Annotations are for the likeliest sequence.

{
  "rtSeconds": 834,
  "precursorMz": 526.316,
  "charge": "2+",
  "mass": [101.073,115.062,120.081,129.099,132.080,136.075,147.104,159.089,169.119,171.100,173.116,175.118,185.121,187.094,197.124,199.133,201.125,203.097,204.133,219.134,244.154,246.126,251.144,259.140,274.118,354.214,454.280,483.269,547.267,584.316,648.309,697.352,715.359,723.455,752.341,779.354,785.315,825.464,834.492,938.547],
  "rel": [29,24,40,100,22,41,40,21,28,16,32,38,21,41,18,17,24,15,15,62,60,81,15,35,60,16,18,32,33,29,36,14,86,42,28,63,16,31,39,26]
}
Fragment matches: y2 = 204.133; y4 = 454.280; y7 = 723.455; y9 = 938.547; b2 = 201.125; y8-17 = 834.492; immonium Q = 101.073
Ranked matches:
- LSQGLVHLGK (highly likely, 90%)
Monoisotopic mass: 1050.6186 Da
Share of listed intensity explained: 14%
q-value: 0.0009
Order taken from the database: G4-V6, H7-L8, G9-K10

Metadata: Digestion enzyme: trypsin.